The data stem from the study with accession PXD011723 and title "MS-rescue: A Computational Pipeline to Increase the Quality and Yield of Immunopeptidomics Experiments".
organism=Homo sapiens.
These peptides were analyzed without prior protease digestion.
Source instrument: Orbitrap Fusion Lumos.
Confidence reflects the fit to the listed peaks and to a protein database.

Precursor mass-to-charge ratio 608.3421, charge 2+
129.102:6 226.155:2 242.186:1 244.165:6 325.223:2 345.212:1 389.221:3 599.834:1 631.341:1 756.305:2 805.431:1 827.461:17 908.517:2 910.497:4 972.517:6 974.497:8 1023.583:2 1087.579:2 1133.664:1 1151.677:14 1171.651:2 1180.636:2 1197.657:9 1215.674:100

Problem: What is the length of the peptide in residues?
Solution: Number of residues: 11.

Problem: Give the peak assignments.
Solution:
244.165 y_2 +PK
345.212 y_3 +T
631.341 y_6 +SAQ
827.461 y_8 +PV
974.497 y_9 +M[+15.9949]
1087.579 y_10 +L
242.186 b_2 +KL
389.221 b_3 +M[+15.9949]
972.517 b_9
129.102 y_1-H2O
226.155 y_2-H2O
910.497 y_9-CH4SO
1023.583 y_10-CH4SO
325.223 b_3-CH4SO
908.517 b_9-CH4SO
1215.674 p

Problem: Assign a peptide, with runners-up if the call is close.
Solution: KLM[+15.9949]PVSAQTPK - 99%

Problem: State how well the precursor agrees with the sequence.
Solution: The expected m/z is 608.3419, making the error +0.3 ppm.

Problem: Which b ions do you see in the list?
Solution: b2, b3 and b9.

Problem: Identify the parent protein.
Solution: M-phase phosphoprotein 8 (MPHOSPH8, Q99549), residues 377 to 387.